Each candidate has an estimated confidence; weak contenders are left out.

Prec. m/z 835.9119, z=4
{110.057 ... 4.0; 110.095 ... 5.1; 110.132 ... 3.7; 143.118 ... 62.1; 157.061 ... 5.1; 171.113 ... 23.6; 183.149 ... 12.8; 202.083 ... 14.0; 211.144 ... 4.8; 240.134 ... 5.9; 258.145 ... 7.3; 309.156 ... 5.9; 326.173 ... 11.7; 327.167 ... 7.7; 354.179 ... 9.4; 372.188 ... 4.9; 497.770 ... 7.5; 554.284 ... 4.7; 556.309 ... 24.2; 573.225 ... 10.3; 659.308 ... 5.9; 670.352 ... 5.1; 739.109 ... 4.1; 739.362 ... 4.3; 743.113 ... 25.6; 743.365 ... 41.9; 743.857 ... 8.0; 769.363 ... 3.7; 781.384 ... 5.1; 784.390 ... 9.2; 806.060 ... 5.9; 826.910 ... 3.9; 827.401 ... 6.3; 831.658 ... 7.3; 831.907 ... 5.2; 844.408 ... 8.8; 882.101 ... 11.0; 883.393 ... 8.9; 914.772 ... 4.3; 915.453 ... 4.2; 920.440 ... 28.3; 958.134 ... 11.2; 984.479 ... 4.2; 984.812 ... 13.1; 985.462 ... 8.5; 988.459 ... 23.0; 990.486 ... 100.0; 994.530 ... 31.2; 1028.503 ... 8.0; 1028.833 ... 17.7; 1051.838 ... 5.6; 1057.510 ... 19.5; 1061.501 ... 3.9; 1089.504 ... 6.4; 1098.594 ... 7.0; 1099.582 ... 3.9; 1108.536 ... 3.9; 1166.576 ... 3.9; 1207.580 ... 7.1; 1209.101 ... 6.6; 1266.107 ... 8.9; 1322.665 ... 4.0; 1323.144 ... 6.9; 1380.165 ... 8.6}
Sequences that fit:
#1 GISNPIDIDAEEQERHKNQGDPINNPPNTK [90%]
Calculated mass: 3339.6080 Da | Bond coverage: 14 of 29 | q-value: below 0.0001
Peaks accounted for: 990.49 (y26^3+) | 143.12 (a2) | 994.53 (y9) | 920.44 (y24^3+) | 556.31 (y5) | 171.11 (b2) | 1057.51 (y28^3+) | 1028.83 (y27^3+ 13C) | 202.08 (internal SN) | 183.15 (internal PI-CO) | 326.17 (internal PID) | 958.13 (y25^3+) | 882.10 (y23^3+) | 354.18 (b4-H2O) | 784.39 (y7) | 1266.11 (y22^2+) | 844.41 (y22^3+) | 1380.17 (y24^2+) | 1028.50 (y27^3+) | 327.17 (y6-NH3^2+) | 497.77 (y9^2+) | 258.15 (b3) | 831.66 (prec-NH3^4+) | 240.13 (b3-H2O) | 309.16 (internal NPP) | 806.06 (y21^3+) | 831.91 (prec-NH3^4+ 13C) | 670.35 (y6) | 372.19 (b4) | 211.14 (internal PI) | 554.28 (internal PIDID) | 739.36 (y19^3+) | 1166.58 (y11) | 1108.54 (y19^2+)

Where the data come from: The study covers Cellulophaga lytica and Pseudosulfitobacter pseudonitzschiae. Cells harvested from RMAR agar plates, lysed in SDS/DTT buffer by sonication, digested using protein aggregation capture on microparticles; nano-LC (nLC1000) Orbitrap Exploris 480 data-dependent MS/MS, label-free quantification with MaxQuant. Recorded for this sample: material: cells from agar colonies; medium: RMAR agar (1.2% agar). The proteins had been digested by trypsin. MS2 spectra: HCD, acquired on Orbitrap Exploris 480.